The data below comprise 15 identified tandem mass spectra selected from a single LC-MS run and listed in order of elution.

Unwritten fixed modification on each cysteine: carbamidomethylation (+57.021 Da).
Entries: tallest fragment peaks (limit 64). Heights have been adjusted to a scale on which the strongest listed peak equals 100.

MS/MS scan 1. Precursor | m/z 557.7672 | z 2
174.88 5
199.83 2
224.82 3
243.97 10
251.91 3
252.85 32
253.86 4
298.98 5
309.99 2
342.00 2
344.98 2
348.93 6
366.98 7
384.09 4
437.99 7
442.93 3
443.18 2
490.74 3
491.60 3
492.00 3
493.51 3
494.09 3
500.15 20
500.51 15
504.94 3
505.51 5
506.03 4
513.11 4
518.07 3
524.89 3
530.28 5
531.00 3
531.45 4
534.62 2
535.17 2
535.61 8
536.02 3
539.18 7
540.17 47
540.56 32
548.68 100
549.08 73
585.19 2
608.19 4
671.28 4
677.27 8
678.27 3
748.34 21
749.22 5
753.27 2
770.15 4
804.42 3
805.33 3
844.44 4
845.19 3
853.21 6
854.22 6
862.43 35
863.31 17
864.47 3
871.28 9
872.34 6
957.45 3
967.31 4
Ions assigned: 243.97 [y2 +PK], 344.98 [y3 +T], 530.28 [y5 +NA], 677.27 [y6 +F], 748.34 [y7 +A], 862.43 [y8 +N], 500.15 [y9++ +H], 252.85 [b2 +DH], 366.98 [b3 +N], 437.99 [b4 +A], 585.19 [b5 +F], 770.15 [b7 +NA], 871.28 [b8 +T], 844.44 [y8-H2O], 753.27 [b7-NH3], 853.21 [b8-H2O], 854.22 [b8-NH3], 548.68 [p-H2O++], 678.27 [y6 isotope], 749.22 [y7 isotope], 863.31 [y8 isotope], 872.34 [b8 isotope]
Interpretation: DHNAFNATPK
Estimated confidence: 0.99
PTMs: none; Bonds covered: 7 of 9

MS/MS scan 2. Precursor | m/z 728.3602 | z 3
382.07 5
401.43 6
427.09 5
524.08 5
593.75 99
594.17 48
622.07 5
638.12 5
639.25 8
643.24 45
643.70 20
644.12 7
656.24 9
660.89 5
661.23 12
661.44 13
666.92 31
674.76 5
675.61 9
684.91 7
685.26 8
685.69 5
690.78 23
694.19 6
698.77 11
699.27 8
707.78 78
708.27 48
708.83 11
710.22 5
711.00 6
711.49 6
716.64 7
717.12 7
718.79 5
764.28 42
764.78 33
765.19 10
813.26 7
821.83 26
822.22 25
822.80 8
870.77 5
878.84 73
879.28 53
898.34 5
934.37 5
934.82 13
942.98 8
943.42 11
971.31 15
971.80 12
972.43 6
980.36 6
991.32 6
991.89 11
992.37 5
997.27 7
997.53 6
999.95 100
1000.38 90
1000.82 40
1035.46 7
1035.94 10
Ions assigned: 593.75 [y11++], 643.24 [y12++ +V], 707.78 [y13++ +E], 764.28 [y14++ +I], 821.83 [y15++ +D], 878.84 [y16++ +N], 943.42 [y17++ +Q], 971.31 [y18++ +G], 999.95 [y19++ +G], 1035.94 [y20++ +A], 690.78 [y20+++], 427.09 [b5], 656.24 [b7 +ND], 898.34 [b9 +IE], 997.53 [b10 +V], 639.25 [b7-NH3]
Interpretation: LAGGQNDIEVPATDRGDEIGR
Estimated confidence: 0.99
PTMs: none; Bonds covered: 10 of 20

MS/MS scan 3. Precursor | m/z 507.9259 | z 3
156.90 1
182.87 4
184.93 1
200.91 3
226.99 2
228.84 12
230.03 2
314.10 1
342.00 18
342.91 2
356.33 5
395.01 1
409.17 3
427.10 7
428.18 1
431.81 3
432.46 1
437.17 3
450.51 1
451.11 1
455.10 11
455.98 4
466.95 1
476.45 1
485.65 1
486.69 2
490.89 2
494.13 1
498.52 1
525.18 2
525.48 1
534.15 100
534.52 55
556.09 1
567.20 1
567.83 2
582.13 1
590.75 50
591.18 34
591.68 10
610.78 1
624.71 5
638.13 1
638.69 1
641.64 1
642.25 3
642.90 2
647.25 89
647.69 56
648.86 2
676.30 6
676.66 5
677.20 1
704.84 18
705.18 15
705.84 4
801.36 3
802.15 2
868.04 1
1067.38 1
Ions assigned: 534.15 [y11++], 590.75 [y12++ +L], 647.25 [y13++ +I], 431.81 [y13+++], 704.84 [y14++ +D], 228.84 [b2 +LD], 342.00 [b3 +I], 455.10 [b4 +L], 525.18 [y11-H2O++], 437.17 [b4-H2O], 200.91 [a2], 427.10 [a4], 455.98 [b4 isotope]
Interpretation: LDILPADAGADGTHR
Estimated confidence: 0.99
PTMs: none; Bonds covered: 4 of 14

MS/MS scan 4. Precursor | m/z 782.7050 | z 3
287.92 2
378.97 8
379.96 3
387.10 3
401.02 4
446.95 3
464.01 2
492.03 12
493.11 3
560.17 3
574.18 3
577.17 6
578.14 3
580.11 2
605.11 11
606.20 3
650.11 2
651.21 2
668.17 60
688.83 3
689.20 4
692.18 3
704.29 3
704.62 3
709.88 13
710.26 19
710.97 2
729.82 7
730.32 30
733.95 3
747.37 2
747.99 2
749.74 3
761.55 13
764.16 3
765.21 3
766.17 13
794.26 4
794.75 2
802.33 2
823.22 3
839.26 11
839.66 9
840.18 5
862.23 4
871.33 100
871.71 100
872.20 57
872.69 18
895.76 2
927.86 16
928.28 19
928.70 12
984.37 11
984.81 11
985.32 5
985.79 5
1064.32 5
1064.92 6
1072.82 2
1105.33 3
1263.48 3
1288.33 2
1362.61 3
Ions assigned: 574.18 [y6], 689.20 [y7 +D], 794.26 [y15++], 871.33 [y17++ +PG], 928.28 [y18++ +I], 984.37 [y19++ +L], 1064.32 [y20++ +C], 710.26 [y20+++], 378.97 [b3 +FAC], 492.03 [b4 +L], 605.11 [b5 +I], 379.96 [b3 isotope], 493.11 [b4 isotope], 606.20 [b5 isotope]
Interpretation: FACLIPGHYEAGM[Oxidation]HGDVTVAGK
Estimated confidence: 0.90
PTMs: oxidation on M13; Bonds covered: 7 of 21

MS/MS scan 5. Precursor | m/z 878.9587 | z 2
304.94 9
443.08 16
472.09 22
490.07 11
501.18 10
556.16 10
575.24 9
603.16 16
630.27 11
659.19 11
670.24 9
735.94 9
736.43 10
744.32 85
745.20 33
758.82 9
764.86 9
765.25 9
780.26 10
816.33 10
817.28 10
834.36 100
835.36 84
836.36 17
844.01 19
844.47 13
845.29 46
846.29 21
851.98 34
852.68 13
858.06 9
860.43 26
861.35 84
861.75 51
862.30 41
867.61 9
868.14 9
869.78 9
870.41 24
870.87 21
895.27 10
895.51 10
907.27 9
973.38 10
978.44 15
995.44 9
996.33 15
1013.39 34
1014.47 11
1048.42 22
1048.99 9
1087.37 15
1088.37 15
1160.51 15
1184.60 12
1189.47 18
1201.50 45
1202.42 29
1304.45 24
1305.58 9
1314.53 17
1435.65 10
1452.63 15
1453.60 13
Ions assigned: 304.94 [y3 +ASK], 744.32 [y7], 845.29 [y8 +T], 973.38 [y9 +Q], 1087.37 [y10 +N], 1201.50 [y11 +N], 1314.53 [y12 +L], 764.86 [y14++ +TL], 443.08 [b4], 556.16 [b5 +L], 670.24 [b6 +N], 1013.39 [b9 +NQT], 1452.63 [b13], 895.27 [b8-NH3], 995.44 [b9-H2O], 996.33 [b9-NH3], 1435.65 [b13-NH3], 869.78 [p-H2O++], 745.20 [y7 isotope], 846.29 [y8 isotope], 1014.47 [b9 isotope], 1202.42 [y11 isotope], 1453.60 [b13 isotope]
Interpretation: IDTLLNNQTPDQVASK
Estimated confidence: 0.99
PTMs: none; Bonds covered: 8 of 15

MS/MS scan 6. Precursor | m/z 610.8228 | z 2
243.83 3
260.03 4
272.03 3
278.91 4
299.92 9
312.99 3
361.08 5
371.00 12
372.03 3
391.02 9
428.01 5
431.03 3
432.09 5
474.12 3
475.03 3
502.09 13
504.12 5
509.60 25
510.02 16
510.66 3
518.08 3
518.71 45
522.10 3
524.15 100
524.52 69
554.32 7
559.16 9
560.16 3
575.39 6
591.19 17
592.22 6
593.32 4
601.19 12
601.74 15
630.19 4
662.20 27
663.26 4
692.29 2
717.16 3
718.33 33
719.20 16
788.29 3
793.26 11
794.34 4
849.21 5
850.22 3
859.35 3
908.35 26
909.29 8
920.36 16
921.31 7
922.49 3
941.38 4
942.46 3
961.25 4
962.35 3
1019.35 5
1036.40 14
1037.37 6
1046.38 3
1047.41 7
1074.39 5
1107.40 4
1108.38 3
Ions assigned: 260.03 [y2 +LK], 391.02 [y3 +M], 504.12 [y4 +L], 591.19 [y5 +S], 662.20 [y6 +A], 793.26 [y7 +M], 908.35 [y8 +D], 1036.40 [y9 +Q], 518.71 [y9++], 1107.40 [y10 +A], 312.99 [b3 +LAQ], 428.01 [b4 +D], 559.16 [b5 +M], 630.19 [b6 +A], 717.16 [b7 +S], 961.25 [b9 +LM], 1074.39 [b10 +L], 1019.35 [y9-NH3], 509.60 [y9-H2O++], 1046.38 [a10], 601.74 [p-H2O++], 560.16 [b5 isotope], 592.22 [y5 isotope], 663.26 [y6 isotope], 794.34 [y7 isotope], 909.29 [y8 isotope], 962.35 [b9 isotope], 1037.37 [y9 isotope], 1108.38 [y10 isotope]
Interpretation: LAQDMASLMLK
Estimated confidence: 0.99
PTMs: none; Bonds covered: 10 of 10

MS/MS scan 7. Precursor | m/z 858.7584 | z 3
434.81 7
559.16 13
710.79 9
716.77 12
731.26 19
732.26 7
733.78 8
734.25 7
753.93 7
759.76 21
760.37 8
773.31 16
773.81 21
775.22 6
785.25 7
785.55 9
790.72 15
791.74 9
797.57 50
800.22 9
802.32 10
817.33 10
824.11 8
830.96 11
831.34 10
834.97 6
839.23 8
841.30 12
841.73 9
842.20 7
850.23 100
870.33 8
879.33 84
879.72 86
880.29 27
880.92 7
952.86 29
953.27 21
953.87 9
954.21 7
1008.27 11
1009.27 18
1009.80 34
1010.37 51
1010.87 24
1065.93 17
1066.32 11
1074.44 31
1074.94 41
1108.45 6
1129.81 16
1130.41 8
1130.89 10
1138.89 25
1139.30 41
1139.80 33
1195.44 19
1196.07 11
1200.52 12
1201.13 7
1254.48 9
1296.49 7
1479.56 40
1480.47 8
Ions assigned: 559.16 [y5], 731.26 [y7 +GD], 434.81 [y8++ +H], 1296.49 [y12], 733.78 [y14++ +GI], 802.32 [y15++ +H], 830.96 [y16++ +G], 879.72 [y17++ +P], 952.86 [y18++ +F], 1010.37 [y19++ +N], 1074.94 [y20++ +E], 1139.30 [y21++ +E], 759.76 [y21+++], 1195.44 [y22++ +I], 797.57 [y22+++], 817.33 [b7], 1200.52 [b23++], 870.33 [y17-H2O++], 732.26 [y7 isotope]
Interpretation: ALIEENFPGHGILGEEHGDVGLDR
Estimated confidence: 0.99
PTMs: none; Bonds covered: 14 of 23

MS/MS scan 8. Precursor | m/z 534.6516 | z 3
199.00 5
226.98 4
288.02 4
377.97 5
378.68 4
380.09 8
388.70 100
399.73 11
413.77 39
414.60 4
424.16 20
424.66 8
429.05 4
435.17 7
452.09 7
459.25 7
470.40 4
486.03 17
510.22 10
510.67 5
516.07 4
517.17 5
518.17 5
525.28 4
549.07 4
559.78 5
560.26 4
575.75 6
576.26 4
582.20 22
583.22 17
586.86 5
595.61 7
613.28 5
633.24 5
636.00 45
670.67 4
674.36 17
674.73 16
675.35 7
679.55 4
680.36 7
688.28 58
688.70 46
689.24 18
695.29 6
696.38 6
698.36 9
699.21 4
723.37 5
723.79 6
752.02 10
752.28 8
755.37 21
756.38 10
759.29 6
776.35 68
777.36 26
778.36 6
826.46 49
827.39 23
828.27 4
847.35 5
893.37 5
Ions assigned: 452.09 [y4], 776.35 [y7 +PNI], 388.70 [y7++], 847.35 [y8 +A], 424.16 [y8++], 723.37 [y13++], 752.02 [y14++ +G], 755.37 [b7], 826.46 [b8 +A], 413.77 [b8++], 575.75 [b11++ +PNI], 435.17 [y4-NH3], 510.22 [b10-H2O++], 756.38 [b7 isotope], 777.36 [y7 isotope], 827.39 [b8 isotope]
Interpretation: VGLKPLFAPNIFSAK
Estimated confidence: 0.90
PTMs: none; Bonds covered: 5 of 14

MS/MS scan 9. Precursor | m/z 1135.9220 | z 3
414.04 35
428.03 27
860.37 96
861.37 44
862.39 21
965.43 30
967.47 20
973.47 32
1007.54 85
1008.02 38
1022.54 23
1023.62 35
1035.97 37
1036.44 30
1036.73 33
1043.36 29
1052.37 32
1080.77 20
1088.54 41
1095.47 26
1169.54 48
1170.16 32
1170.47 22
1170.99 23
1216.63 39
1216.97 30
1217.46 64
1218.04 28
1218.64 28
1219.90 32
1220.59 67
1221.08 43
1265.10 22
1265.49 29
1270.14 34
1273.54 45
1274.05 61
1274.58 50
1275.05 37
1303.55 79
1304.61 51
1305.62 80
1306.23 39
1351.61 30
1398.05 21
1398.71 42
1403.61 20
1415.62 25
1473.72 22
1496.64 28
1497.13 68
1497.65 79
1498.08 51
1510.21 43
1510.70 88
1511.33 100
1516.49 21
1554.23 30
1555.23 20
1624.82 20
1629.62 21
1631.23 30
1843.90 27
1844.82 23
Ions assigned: 414.04 [y4], 860.37 [y7 +PWY], 973.47 [y8 +I], 1088.54 [y9 +D], 1216.63 [y11 +GA], 1303.55 [y12 +S], 1473.72 [y14 +AV], 1035.97 [y19++], 1169.54 [y22++ +GPL], 1220.59 [y23++ +T], 1270.14 [y24++ +V], 1305.62 [y25++ +A], 1398.05 [y27++ +GQ], 1510.70 [y29++ +PQ], 1007.54 [y29+++], 1554.23 [y30++ +S], 1052.37 [b21++], 1095.47 [b22++ +S], 1217.46 [b25++ +GAD], 1274.05 [b26++ +I], 1415.62 [b28++ +PW], 1497.13 [b29++ +Y], 967.47 [b10 or y18++], 1043.36 [b21-H2O++ or b21-NH3++], 1265.10 [b26-NH3++ or b26-H2O++], 861.37 [y7 isotope], 1304.61 [y12 isotope]
Interpretation: VTVSPQGQAVTGPLHPYAEAVSGADIPWYPGLK
Estimated confidence: 0.98
PTMs: none; Bonds covered: 16 of 32

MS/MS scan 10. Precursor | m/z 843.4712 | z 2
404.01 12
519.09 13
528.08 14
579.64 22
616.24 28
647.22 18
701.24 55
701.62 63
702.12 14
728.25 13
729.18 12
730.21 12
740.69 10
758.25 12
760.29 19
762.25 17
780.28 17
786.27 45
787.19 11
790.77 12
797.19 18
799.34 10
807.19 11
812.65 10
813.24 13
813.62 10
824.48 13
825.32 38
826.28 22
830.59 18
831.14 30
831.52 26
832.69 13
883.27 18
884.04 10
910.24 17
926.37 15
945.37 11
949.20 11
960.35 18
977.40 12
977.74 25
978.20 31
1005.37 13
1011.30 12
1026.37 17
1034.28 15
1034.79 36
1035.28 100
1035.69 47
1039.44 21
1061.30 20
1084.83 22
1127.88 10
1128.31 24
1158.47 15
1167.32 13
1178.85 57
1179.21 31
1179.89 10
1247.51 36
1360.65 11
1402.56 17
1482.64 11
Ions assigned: 404.01 [y4], 519.09 [y5 +D], 647.22 [y6 +Q], 760.29 [y7 +L], 960.35 [y9 +EA], 1061.30 [y10 +T], 1247.51 [y12 +DA], 1360.65 [y13 +I], 926.37 [b9], 1039.44 [b10 +L], 1482.64 [b14]
Interpretation: VILIDATEALQDSLGK
Estimated confidence: 0.99
PTMs: none; Bonds covered: 9 of 15

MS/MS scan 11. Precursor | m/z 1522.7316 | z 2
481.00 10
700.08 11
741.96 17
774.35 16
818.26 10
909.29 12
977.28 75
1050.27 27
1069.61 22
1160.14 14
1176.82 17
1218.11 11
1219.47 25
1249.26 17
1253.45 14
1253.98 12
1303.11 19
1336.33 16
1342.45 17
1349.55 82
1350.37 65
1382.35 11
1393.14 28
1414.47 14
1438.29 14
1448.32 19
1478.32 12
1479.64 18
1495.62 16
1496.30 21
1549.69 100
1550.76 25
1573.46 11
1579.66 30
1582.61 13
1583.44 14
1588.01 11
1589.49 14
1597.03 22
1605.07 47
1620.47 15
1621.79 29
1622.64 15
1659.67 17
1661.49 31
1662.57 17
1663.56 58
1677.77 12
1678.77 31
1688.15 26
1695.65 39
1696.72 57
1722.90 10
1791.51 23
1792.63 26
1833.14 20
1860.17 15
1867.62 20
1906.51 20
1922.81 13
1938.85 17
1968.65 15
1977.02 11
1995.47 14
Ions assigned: 977.28 [y9], 1349.55 [y13], 1549.69 [y15 +TV], 1336.33 [y25++], 1253.45 [b11], 1382.35 [b12 +E], 1495.62 [b13 +I], 1695.65 [b15 +TV], 1867.62 [b17 +GD], 1968.65 [b18 +T], 1478.32 [b13-NH3], 1579.66 [b14-NH3], 1677.77 [b15-H2O], 1350.37 [y13 isotope], 1550.76 [y15 isotope]
Interpretation: FILNEGYGCQAEITVGDTVPTITSMAEK
Estimated confidence: 0.90
PTMs: only the fixed ones; Bonds covered: 8 of 27

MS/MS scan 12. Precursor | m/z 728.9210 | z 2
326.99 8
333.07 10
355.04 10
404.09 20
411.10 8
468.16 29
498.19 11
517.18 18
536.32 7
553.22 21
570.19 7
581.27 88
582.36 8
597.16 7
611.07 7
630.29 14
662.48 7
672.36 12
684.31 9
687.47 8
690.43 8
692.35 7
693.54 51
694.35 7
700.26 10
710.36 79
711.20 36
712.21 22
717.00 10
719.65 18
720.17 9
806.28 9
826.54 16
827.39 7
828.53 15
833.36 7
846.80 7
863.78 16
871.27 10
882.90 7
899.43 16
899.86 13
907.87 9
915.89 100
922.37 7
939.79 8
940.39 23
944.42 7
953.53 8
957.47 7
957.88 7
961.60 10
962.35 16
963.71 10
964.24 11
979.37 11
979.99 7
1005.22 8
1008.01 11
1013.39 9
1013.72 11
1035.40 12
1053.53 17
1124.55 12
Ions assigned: 333.07 [y3 +TGR], 404.09 [y4 +A], 517.18 [y5 +I], 630.29 [y6 +L], 828.53 [y8 +VV], 957.47 [y9 +E], 827.39 [b8], 940.39 [b9 +L], 1053.53 [b10 +I], 1124.55 [b11 +A], 411.10 [b4-H2O], 611.07 [b6-H2O], 710.36 [b7-H2O], 922.37 [b9-H2O], 700.26 [a7], 711.20 [b7-H2O isotope]
Interpretation: VTLDAEVVLIATGR
Estimated confidence: 0.90
PTMs: none; Bonds covered: 6 of 13

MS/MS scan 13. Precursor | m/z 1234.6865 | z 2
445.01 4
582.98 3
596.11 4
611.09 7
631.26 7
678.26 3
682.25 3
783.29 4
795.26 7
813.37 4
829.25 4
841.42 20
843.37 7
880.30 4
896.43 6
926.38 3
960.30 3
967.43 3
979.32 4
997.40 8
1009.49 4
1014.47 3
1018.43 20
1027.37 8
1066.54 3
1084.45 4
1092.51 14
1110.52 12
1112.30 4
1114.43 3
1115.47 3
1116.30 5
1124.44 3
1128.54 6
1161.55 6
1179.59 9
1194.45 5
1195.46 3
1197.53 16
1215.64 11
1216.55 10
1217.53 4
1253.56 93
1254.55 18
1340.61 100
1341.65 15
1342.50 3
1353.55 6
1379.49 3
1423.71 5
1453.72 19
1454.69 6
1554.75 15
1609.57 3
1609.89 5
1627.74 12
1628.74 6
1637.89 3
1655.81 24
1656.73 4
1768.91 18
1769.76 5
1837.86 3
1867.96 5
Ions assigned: 631.26 [y6], 841.42 [y8 +PL], 1027.37 [y10 +GE], 1253.56 [y12 +PE], 1340.61 [y13 +S], 1453.72 [y14 +L], 1554.75 [y15 +T], 1655.81 [y16 +T], 1768.91 [y17 +I], 1867.96 [y18 +V], 1018.43 [y20++ +PA], 1092.51 [y21++ +F], 813.37 [b8], 1128.54 [b11 +TTL], 1215.64 [b12 +S], 1627.74 [b16], 1837.86 [b18 +PL], 1637.89 [y16-H2O], 682.25 [b7-H2O], 795.26 [b8-H2O], 896.43 [b9-H2O], 997.40 [b10-H2O], 1110.52 [b11-H2O], 1197.53 [b12-H2O], 1423.71 [b14-H2O], 1609.89 [b16-H2O], 1216.55 [b12 isotope], 1254.55 [y12 isotope], 1341.65 [y13 isotope], 1454.69 [y14 isotope], 1628.74 [b16 isotope], 1656.73 [y16 isotope], 1769.76 [y17 isotope]
Interpretation: LATFPAVITTLSPEGEPLSVGQLK
Estimated confidence: 0.99
PTMs: none; Bonds covered: 12 of 23

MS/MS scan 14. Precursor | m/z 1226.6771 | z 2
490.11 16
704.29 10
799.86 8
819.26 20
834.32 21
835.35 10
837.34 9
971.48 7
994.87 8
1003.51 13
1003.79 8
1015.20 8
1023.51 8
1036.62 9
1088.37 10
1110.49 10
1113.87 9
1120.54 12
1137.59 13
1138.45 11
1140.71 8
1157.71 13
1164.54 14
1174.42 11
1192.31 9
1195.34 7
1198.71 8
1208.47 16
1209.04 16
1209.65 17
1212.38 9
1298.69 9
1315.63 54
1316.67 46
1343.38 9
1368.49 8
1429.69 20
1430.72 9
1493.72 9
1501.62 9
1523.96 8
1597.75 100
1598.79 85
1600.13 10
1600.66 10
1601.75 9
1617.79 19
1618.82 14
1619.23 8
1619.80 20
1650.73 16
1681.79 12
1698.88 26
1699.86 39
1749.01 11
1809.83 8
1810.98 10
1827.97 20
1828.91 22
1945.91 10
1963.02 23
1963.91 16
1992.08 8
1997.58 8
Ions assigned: 490.11 [y4], 704.29 [y6 +DV], 1003.51 [y9 +SLV], 1315.63 [y12 +PTN], 1429.69 [y13 +N], 1597.75 [y15 +PA], 799.86 [y15++], 1698.88 [y16 +T], 1827.97 [y17 +E], 971.48 [y18++ +I], 1023.51 [b10], 1137.59 [b11 +N], 1749.01 [b17], 1963.02 [b19 +DV], 1298.69 [y12-NH3], 1681.79 [y16-NH3], 1809.83 [y17-H2O], 1120.54 [b11-NH3], 1945.91 [b19-NH3], 1138.45 [b11 isotope], 1316.67 [y12 isotope], 1430.72 [y13 isotope], 1598.79 [y15 isotope], 1828.91 [y17 isotope], 1963.91 [b19 isotope]
Interpretation: VSVILIETPANPTNSLVDVAMIR
Estimated confidence: 0.90
PTMs: none; Bonds covered: 9 of 22

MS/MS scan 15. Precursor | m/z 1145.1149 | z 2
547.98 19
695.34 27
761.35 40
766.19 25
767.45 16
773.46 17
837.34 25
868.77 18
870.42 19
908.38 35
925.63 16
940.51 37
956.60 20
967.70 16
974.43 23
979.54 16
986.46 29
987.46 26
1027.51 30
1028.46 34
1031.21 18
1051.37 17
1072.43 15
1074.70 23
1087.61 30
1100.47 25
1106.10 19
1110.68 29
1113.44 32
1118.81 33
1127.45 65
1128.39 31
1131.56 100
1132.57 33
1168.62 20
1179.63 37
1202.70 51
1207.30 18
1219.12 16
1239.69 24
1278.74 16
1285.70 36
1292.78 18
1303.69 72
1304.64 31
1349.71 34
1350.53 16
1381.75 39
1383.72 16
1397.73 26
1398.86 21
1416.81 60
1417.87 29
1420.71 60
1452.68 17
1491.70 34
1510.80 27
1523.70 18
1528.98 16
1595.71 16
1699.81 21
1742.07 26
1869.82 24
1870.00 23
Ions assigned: 761.35 [y7], 1074.70 [y10 +TVI], 1131.56 [y11 +G], 1202.70 [y12 +A], 1303.69 [y13 +T], 1416.81 [y14 +L], 979.54 [y19++], 986.46 [b9], 1087.61 [b10 +T], 956.60 [y9-NH3], 1397.73 [b14-H2O], 1510.80 [b15-H2O], 1132.57 [y11 isotope], 1304.64 [y13 isotope], 1398.86 [b14-H2O isotope], 1417.87 [y14 isotope]
Interpretation: AM[Oxidation]LEDIAILTAGTVISEDLGIK
Estimated confidence: 0.90
PTMs: oxidation on M2; Bonds covered: 7 of 21

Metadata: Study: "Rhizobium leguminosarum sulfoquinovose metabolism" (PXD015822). Organism: Rhizobium cf. leguminosarum. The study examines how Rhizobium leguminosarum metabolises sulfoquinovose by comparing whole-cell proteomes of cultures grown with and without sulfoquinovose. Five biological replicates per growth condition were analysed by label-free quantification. Sample details: material: whole cell lysate; treatment: sulfoquinovose. The protease used was trypsin. MS2 spectra: CID, acquired on LTQ Orbitrap Elite. The fragment scans are low resolution (about ±0.5 m/z).